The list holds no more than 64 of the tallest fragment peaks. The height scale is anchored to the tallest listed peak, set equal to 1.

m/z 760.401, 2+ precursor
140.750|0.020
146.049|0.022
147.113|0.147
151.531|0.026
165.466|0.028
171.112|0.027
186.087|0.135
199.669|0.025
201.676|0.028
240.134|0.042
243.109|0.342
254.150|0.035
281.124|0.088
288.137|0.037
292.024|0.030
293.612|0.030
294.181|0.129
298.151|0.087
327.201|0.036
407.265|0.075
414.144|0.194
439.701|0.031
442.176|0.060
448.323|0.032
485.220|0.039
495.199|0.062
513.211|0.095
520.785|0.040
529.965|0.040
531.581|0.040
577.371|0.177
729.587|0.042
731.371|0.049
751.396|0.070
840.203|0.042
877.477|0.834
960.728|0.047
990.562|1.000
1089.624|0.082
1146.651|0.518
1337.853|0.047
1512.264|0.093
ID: ANGMGVIGQDGLLFK
Conf.: very high, 99%
Elemental formula: C67H110N18O20S; Bonds covered: 10 of 14; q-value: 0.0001; Protein match: Exosome complex component RRP40 (Exosc3, Q7TQK4); Residues: 186-200; Protein's organism: Mus musculus
Fragment matches:
140.750|0.020 = ?
146.049|0.022 = ?
147.113|0.147 = y(1)
151.531|0.026 = ?
165.466|0.028 = ?
171.112|0.027 = int. IG
186.087|0.135 = b(2)
199.669|0.025 = ?
201.676|0.028 = ?
240.134|0.042 = ?
243.109|0.342 = b(3)
254.150|0.035 = ?
281.124|0.088 = ?
288.137|0.037 = int. MGV
292.024|0.030 = ?
293.612|0.030 = ?
294.181|0.129 = y(2)
298.151|0.087 = ?
327.201|0.036 = int. GVIG
407.265|0.075 = y(3)
414.144|0.194 = b(5)-NH3
439.701|0.031 = ?
442.176|0.060 = ?
448.323|0.032 = ?
485.220|0.039 = ?
495.199|0.062 = ?
513.211|0.095 = b(6)-NH3
520.785|0.040 = ?
529.965|0.040 = ?
531.581|0.040 = ?
577.371|0.177 = y(5)
729.587|0.042 = ?
731.371|0.049 = ?
751.396|0.070 = parent-H2O^2
840.203|0.042 = ?
877.477|0.834 = y(8)
960.728|0.047 = ?
990.562|1.000 = y(9)
1089.624|0.082 = y(10)
1146.651|0.518 = y(11)
1337.853|0.047 = ?
1512.264|0.093 = ?

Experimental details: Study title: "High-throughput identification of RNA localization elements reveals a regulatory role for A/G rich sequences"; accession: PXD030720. The biological material was derived from Mus musculus. Conditions of this sample: material: RNA pull-down eluate from differentiated neuronal cell lysate; extract: desthiobiotinylated RNA affinity purification. Peptides were produced with trypsin as the protease. Instrument of acquisition: Q Exactive HF. Fragment peaks have been charge-reduced to 1+ wherever their charge could be determined.